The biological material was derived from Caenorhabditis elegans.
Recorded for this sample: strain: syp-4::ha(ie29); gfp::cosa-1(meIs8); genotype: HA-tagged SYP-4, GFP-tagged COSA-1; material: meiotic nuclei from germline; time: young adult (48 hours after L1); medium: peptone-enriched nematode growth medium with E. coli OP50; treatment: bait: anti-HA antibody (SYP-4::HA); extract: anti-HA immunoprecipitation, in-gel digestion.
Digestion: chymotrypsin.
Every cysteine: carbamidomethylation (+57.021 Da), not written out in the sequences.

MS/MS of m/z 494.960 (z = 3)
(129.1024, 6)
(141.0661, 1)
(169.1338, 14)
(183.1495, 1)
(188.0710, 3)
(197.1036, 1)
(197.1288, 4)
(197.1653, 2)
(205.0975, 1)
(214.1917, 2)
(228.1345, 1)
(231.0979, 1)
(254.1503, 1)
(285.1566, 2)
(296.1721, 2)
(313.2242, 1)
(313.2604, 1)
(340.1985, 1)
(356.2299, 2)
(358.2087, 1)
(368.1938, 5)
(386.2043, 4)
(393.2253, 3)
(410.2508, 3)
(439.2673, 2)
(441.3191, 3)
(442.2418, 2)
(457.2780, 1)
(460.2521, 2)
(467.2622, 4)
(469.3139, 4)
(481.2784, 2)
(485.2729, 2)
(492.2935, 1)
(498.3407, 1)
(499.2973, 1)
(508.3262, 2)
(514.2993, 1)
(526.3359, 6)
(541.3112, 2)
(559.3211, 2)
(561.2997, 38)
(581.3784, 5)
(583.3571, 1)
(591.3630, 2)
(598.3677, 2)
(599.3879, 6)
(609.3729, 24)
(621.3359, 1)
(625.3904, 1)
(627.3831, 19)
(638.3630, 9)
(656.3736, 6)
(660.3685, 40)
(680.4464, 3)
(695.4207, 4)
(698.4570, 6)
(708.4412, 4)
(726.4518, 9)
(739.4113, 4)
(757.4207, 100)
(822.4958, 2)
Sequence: KIGGIGTVPVGRVET (confident)
Mods: none
Chemical formula: C65H115N19O20
Calculated mass: 1481.8566 Da
Matched intensity: 79%
Species: Caenorhabditis elegans
Order taken from the database: K1-G4, G11-T15
Fragment annotation:
(129.1024, 6) "n/a"
(141.0661, 1) "n/a"
(169.1338, 14) "internal VP-28"
(183.1495, 1) "n/a"
(188.0710, 3) "n/a"
(197.1036, 1) "n/a"
(197.1288, 4) "internal VP"
(197.1653, 2) "n/a"
(205.0975, 1) "n/a"
(214.1917, 2) "a_2"
(228.1345, 1) "internal IGG"
(231.0979, 1) "y_2-18"
(254.1503, 1) "internal PVG"
(285.1566, 2) "internal GGIG"
(296.1721, 2) "n/a"
(313.2242, 1) "n/a"
(313.2604, 1) "n/a"
(340.1985, 1) "n/a"
(356.2299, 2) "b_4"
(358.2087, 1) "n/a"
(368.1938, 5) "n/a"
(386.2043, 4) "n/a"
(393.2253, 3) "n/a"
(410.2508, 3) "internal PVGR"
(439.2673, 2) "n/a"
(441.3191, 3) "a_5"
(442.2418, 2) "internal GRVE"
(457.2780, 1) "n/a"
(460.2521, 2) "n/a"
(467.2622, 4) "n/a"
(469.3139, 4) "b_5"
(481.2784, 2) "n/a"
(485.2729, 2) "n/a"
(492.2935, 1) "n/a"
(498.3407, 1) "a_6"
(499.2973, 1) "n/a"
(508.3262, 2) "b_6-18"
(514.2993, 1) "n/a"
(526.3359, 6) "b_6"
(541.3112, 2) "n/a"
(559.3211, 2) "n/a"
(561.2997, 38) "y_5"
(581.3784, 5) "n/a"
(583.3571, 1) "n/a"
(591.3630, 2) "n/a"
(598.3677, 2) "n/a"
(599.3879, 6) "a_7"
(609.3729, 24) "b_7-18"
(621.3359, 1) "n/a"
(625.3904, 1) "n/a"
(627.3831, 19) "b_7"
(638.3630, 9) "internal PVGRVE"
(656.3736, 6) "n/a"
(660.3685, 40) "y_6"
(680.4464, 3) "n/a"
(695.4207, 4) "n/a"
(698.4570, 6) "a_8"
(708.4412, 4) "b_8-18"
(726.4518, 9) "b_8"
(739.4113, 4) "y_7-18"
(757.4207, 100) "y_7"
(822.4958, 2) "n/a"